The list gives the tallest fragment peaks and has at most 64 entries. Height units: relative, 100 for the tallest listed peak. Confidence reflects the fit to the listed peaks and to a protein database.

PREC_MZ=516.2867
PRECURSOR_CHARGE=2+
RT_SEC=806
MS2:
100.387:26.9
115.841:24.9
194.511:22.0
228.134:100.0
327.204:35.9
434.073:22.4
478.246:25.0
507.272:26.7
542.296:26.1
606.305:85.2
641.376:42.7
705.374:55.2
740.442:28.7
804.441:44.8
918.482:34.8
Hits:
1. INVVQVM[+15.9949]GR (prob. 99%)
Molecular formula: C43H78N14O13S
Matched intensity: 75%
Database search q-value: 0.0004
Source protein: ATP-dependent 6-phosphofructokinase (pfkA, A0A4P9C8Y5)
Neutral mass: 1030.559 Da
Order not fixed by the main ion series: V6-R9
Fragment matches:
228.134,b2
327.204,b3
478.246,y4
606.305,y5
641.376,y6-CH4SO
705.374,y6
740.442,y7-CH4SO
804.441,y7
918.482,y8

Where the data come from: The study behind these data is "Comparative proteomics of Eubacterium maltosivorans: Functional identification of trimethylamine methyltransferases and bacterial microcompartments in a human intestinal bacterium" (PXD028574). Organism(s): Eubacterium maltosivorans. Experimental condition: material: cells; medium: basal medium with 2.5 g/L peptone and 2.5 g/L yeast extract; time: late exponential phase. The proteins were cleaved with trypsin. Measured on Orbitrap Exploris 480 (HCD).